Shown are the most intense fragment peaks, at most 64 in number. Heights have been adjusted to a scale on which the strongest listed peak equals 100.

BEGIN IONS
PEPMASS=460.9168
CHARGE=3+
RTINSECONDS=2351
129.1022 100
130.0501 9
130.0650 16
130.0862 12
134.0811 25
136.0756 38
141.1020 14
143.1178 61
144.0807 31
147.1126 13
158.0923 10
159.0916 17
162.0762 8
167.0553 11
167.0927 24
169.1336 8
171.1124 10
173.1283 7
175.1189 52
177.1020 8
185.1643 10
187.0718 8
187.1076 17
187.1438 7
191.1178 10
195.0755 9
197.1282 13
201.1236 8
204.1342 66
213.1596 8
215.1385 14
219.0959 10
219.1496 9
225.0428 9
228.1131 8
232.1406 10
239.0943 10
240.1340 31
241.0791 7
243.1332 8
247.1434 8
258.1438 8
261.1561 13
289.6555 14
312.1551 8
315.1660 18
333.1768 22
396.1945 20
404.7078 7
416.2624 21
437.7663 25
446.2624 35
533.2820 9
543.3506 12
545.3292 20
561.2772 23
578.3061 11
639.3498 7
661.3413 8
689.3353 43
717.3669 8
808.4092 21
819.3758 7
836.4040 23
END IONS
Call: AFRGEQFVLE(cam)K
Confidence: more likely than not
Next best: none found
Neutral mass: 1379.729 Da
Peaks accounted for: 129.1022 is y1-H2O, 130.0862 is y1-NH3, 147.1126 is y1, 167.0927 is y2++, 191.1178 is a2, 315.1660 is y2-H2O, 333.1768 is y2, 446.2624 is y3, 533.2820 is a5, 545.3292 is y4, 561.2772 is b5, 661.3413 is a6, 689.3353 is b6, 808.4092 is a7, 819.3758 is b7-NH3, 836.4040 is b7

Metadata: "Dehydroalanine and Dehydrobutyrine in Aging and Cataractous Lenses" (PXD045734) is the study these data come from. The sample was sourced from Homo sapiens. Recorded for this sample: material: lens fiber cells; extract: urea-insoluble fraction; lens region: inner nucleus. Proteins were proteolysed with trypsin. How were the spectra acquired? On Q Exactive, using HCD.